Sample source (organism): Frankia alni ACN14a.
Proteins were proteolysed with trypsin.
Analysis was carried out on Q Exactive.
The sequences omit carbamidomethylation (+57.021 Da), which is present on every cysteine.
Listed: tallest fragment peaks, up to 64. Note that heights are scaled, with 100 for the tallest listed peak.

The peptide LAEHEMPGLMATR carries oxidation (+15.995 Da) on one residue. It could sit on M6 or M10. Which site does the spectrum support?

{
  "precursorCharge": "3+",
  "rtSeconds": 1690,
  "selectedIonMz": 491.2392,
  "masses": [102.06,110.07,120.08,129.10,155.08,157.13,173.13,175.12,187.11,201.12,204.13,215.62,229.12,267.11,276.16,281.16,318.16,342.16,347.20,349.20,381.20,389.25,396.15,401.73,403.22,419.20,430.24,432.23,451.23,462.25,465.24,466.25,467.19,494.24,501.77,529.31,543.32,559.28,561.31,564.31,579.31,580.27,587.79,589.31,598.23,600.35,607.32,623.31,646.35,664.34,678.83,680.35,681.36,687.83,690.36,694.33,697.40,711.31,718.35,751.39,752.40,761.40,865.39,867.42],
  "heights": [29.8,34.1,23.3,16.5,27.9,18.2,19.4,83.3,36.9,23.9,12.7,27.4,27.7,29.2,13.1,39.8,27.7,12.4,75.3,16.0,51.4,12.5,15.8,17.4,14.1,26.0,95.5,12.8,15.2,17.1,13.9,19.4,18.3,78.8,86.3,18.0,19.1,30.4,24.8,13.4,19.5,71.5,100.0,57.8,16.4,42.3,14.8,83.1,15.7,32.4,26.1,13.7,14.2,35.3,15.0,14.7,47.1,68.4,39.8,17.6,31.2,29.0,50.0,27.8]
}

M10 fits y7^2 at 381.20, y4 at 494.24 and b6 at 711.31; the alternative, M6, fails to. The site turns out to be M10: LAEHEMPGLM[Oxidation]ATR.

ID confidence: 0.99
Fragment assignments: immonium E (102.06), immonium H (110.07), a2 (157.13), y1 (175.12), y2 (276.16), y3 (347.20), y7-CH4SO^2 (349.20), y7^2 (381.20), int. EHE (396.15), y4-CH4SO (430.24), b4 (451.23), int. AEHE (467.19), y4 (494.24), y5-CH4SO (543.32), b5 (580.27), y5-H2O (589.31), y6-CH4SO (600.35), y5 (607.32), y6 (664.34), y7-CH4SO (697.40), b6 (711.31), y7 (761.40), b8 (865.39)